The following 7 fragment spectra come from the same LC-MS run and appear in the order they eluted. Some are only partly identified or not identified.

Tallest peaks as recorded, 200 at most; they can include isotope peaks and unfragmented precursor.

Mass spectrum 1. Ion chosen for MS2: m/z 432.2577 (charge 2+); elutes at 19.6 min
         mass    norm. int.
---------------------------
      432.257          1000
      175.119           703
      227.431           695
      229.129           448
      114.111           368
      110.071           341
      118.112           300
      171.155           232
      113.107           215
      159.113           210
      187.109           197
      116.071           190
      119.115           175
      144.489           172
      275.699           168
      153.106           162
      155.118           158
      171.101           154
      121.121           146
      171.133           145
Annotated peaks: -
Ranking: not identified

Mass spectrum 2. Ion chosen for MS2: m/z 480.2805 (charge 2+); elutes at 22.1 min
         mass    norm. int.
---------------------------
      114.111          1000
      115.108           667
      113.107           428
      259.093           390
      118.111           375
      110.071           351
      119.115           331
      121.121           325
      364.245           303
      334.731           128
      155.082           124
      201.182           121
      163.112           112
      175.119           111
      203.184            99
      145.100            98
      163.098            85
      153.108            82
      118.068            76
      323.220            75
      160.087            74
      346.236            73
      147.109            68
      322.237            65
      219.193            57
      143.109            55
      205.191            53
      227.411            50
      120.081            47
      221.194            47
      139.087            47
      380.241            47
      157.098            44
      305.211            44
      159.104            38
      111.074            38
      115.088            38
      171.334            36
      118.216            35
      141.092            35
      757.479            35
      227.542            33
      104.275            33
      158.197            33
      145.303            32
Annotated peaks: -
Ranking: unidentified

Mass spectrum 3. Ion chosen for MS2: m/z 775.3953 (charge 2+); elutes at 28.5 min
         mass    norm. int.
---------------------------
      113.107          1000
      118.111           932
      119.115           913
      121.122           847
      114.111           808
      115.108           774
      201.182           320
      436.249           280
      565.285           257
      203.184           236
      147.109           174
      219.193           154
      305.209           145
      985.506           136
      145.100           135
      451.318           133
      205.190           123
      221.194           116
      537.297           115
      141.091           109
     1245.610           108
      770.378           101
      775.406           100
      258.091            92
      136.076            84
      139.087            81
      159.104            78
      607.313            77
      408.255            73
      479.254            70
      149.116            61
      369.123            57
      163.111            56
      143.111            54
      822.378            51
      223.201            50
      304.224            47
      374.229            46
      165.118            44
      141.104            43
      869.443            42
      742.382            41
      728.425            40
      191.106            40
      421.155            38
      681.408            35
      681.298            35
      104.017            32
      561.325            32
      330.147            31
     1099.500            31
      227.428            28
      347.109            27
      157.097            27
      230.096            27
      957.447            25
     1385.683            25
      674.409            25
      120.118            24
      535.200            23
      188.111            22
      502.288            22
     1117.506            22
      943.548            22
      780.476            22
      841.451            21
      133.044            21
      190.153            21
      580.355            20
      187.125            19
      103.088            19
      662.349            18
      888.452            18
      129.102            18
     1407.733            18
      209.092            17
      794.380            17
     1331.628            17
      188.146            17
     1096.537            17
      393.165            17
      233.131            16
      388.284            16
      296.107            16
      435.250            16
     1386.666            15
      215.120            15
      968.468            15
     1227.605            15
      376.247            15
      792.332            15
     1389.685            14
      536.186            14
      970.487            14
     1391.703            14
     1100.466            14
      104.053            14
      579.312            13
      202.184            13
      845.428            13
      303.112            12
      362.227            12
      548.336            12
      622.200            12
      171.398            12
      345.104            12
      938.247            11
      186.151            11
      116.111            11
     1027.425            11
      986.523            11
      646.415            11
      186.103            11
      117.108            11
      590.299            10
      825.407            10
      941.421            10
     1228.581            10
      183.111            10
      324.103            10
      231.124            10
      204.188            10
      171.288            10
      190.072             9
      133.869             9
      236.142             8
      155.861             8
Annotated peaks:
451.318,y(1) +K[+304.2054]
728.425,y(3) +YN
888.452,y(4) +C[+57.0215]
985.506,y(5) +P
436.249,b(1) +[+304.2054]-M
662.349,b(3) +EP
822.378,b(4) +C[+57.0215]
1099.500,b(6) +YN
548.336,y(2)-NH3
968.468,y(5)-NH3
1096.537,y(6)-H2O
408.255,a(1)
537.297,a(2)
794.380,a(4)
775.406,prec++
421.155,int. PC[+57.0215]Y
535.200,int. PC[+57.0215]YN
104.053,imm. M
133.044,imm. C(cam)
136.076,imm. Y
113.107,reporter ion
114.111,reporter ion
115.108,reporter ion
116.111,reporter ion
117.108,reporter ion
118.111,reporter ion
119.115,reporter ion
120.118,reporter ion
121.122,reporter ion
Ranking: {"[+304.2054]-MEPC[+57.0215]YNK[+304.2054]": "75%"}

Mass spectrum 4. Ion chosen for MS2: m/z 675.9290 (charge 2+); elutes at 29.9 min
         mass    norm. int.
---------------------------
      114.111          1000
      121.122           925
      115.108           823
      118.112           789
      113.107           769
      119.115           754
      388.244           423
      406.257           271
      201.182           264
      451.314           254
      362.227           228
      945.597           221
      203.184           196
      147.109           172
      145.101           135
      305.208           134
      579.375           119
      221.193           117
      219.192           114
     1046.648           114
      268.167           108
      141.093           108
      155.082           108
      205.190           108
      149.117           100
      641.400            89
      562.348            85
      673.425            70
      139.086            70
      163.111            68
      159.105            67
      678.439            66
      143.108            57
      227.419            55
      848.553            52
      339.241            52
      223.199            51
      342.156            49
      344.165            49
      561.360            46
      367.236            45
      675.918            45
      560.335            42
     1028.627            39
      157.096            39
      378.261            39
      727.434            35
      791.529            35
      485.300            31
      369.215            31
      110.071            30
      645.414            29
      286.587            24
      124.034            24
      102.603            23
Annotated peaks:
451.314,y(1) +K[+304.2054]
579.375,y(2) +Q
678.439,y(3) +V
791.529,y(4) +L
848.553,y(5) +G
945.597,y(6) +P
406.257,b(1) +[+304.2054]-T
560.335,b(3) +PG
673.425,b(4) +L
562.348,y(2)-NH3
485.300,b(2)-H2O
378.261,a(1)
268.167,int. PGL
113.107,reporter ion
114.111,reporter ion
115.108,reporter ion
118.112,reporter ion
119.115,reporter ion
121.122,reporter ion
Ranking: {"[+304.2054]-TPGLVQK[+304.2054]": "95%"}

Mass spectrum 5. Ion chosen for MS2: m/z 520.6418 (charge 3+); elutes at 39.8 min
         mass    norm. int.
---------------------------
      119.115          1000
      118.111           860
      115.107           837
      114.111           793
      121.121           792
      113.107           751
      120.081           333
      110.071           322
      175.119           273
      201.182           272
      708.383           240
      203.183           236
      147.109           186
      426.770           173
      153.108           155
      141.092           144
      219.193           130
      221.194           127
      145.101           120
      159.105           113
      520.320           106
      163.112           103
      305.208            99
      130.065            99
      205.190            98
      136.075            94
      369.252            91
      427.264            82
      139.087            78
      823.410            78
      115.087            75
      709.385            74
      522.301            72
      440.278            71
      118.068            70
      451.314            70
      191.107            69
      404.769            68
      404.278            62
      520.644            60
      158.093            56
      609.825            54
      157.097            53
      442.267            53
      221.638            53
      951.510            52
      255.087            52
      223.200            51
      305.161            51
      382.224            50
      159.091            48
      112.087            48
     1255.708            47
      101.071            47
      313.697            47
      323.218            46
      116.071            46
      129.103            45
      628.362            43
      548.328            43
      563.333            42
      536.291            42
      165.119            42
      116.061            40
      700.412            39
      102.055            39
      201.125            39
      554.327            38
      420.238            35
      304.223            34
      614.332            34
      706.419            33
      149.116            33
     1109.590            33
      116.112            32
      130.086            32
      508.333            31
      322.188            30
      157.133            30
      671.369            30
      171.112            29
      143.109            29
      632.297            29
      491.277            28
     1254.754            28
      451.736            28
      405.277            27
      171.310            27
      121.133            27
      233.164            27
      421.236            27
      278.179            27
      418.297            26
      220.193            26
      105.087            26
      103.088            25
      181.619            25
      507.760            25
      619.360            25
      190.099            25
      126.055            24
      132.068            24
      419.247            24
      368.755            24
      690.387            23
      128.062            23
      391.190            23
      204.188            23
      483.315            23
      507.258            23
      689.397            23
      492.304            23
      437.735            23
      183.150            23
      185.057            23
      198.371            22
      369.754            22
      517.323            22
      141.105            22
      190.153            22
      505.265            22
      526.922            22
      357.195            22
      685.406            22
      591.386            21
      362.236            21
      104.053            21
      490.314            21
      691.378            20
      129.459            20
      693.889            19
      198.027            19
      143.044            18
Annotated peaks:
175.119,y(1) +R
322.188,y(2) +F
522.301,y(4) +SL
708.383,y(5) +W
823.410,y(6) +D
426.770,b(2)++ +[+304.2054]-K[+304.2054]D
563.333,b(4)++ +WS
158.093,y(1)-NH3
305.161,y(2)-NH3
554.327,b(4)-H2O++
520.644,prec+++
112.087,imm. R-NH3
159.091,imm. W
113.107,reporter ion
114.111,reporter ion
115.107,reporter ion
116.112,reporter ion
118.111,reporter ion
119.115,reporter ion
121.121,reporter ion
709.385,y(5) isotope
Ranking: {"[+304.2054]-K[+304.2054]DWSLFR": "90%"}

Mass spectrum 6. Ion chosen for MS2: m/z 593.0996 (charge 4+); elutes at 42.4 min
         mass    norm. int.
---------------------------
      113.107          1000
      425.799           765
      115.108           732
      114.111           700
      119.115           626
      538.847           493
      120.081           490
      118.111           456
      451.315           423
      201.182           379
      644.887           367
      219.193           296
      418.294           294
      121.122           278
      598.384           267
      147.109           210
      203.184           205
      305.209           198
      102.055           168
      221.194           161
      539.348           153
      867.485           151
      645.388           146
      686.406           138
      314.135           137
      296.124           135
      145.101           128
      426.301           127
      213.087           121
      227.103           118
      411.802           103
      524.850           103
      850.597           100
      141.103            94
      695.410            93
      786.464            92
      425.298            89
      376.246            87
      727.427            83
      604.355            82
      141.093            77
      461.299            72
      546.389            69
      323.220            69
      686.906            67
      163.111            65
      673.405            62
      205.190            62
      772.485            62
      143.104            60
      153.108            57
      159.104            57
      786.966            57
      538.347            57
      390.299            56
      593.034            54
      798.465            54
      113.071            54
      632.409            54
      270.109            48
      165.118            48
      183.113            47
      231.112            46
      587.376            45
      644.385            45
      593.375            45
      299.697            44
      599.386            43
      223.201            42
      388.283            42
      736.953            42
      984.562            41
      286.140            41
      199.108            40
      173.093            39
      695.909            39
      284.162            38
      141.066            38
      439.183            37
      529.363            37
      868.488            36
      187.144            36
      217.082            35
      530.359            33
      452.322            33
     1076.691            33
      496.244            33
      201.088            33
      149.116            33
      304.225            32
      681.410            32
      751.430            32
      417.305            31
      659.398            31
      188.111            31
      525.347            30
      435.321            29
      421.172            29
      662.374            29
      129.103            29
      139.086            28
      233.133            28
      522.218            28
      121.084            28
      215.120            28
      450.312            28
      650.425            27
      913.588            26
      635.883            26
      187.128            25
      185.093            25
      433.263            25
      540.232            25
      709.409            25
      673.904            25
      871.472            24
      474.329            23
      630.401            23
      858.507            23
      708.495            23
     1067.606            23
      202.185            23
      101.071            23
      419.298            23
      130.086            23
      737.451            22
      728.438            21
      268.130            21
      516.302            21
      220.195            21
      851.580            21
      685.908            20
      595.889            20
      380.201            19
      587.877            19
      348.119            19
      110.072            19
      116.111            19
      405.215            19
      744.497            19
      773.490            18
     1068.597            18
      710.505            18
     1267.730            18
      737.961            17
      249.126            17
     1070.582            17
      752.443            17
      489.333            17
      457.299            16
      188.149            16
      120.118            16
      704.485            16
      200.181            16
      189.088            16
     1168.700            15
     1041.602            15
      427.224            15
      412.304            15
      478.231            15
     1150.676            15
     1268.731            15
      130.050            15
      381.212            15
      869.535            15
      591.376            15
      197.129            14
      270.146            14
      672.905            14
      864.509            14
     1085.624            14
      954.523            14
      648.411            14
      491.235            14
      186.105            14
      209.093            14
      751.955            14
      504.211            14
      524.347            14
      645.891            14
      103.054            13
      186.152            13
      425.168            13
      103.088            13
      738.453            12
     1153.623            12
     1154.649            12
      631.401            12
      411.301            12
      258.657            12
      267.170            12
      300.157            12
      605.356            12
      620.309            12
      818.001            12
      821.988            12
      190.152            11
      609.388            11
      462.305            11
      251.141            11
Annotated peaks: -
Ranking: not identified

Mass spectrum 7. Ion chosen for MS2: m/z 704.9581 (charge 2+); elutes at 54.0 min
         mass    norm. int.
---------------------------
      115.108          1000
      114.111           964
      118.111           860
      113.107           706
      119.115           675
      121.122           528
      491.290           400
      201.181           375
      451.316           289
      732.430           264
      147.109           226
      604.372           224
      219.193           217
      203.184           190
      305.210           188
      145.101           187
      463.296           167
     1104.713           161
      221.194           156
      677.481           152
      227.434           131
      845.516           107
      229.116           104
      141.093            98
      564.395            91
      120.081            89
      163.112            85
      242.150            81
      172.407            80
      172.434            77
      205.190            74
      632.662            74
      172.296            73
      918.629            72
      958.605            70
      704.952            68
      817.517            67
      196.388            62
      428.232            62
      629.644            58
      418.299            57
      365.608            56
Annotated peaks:
451.316,y(1) +K[+304.2054]
564.395,y(2) +L
677.481,y(3) +L
918.629,y(6) +LAG
491.290,b(1) +[+304.2054]-W
604.372,b(2) +L
732.430,b(4) +AG
845.516,b(5) +L
958.605,b(6) +L
463.296,a(1)
817.517,a(5)
242.150,int. LAG
305.210,whole tag
113.107,reporter ion
114.111,reporter ion
115.108,reporter ion
118.111,reporter ion
119.115,reporter ion
121.122,reporter ion
Ranking: {"[+304.2054]-WLAGLLK[+304.2054]": "55%"}

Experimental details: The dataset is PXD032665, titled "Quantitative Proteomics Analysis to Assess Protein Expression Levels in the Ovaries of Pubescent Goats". The origin of the sample is Capra hircus. Conditions of this sample: strain: Anhui white goat; material: ovary; itraq mix: prepubertal and pubertal ovaries. The peptides come from proteins digested with trypsin. Run on Q Exactive HF.